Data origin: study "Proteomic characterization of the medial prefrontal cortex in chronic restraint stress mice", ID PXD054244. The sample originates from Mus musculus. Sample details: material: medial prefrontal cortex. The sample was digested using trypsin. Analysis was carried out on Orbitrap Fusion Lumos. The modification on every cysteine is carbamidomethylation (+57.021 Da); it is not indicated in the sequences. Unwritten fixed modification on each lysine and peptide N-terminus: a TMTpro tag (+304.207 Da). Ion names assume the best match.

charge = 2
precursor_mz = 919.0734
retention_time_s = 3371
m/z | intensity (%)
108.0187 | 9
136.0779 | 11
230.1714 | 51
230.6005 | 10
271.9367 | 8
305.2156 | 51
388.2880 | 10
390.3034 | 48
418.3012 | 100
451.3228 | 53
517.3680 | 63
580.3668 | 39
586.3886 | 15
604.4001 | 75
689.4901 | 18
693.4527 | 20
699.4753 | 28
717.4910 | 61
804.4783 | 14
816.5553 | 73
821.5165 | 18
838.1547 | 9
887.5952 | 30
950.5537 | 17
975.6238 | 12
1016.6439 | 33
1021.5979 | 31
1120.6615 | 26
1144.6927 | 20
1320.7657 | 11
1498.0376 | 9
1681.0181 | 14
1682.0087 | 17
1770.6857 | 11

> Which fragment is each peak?
451.32 -> y1 +K, 580.37 -> y2 +E, 693.45 -> y3 +L, 821.52 -> y4 +Q, 950.55 -> y5 +E, 1021.60 -> y6 +A, 1120.66 -> y7 +V, 1320.77 -> y9 +SI, 418.30 -> b1 +L, 517.37 -> b2 +V, 604.40 -> b3 +S, 717.49 -> b4 +I, 816.56 -> b5 +V, 887.60 -> b6 +A, 1016.64 -> b7 +E, 1144.69 -> b8 +Q, 804.48 -> y4-NH3, 586.39 -> b3-H2O, 699.48 -> b4-H2O, 390.30 -> a1, 689.49 -> a4, 305.22 -> tag ion

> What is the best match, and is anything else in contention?
LVSIVAEQLEK [99%]

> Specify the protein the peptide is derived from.
UDP-N-acetylglucosamine--peptide N-acetylglucosaminyltransferase 110 kDa subunit (Ogt, Q8CGY8), residues 489 to 499.

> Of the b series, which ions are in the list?
b1, b2, b3, b4, b5, b6, b7 and b8.

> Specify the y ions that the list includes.
y1, y2, y3, y4, y5, y6, y7 and y9.

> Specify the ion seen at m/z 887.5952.
The ion at m/z 887.5952 is b6, corresponding to the first 6 residues (LVSIVA), charge 1+.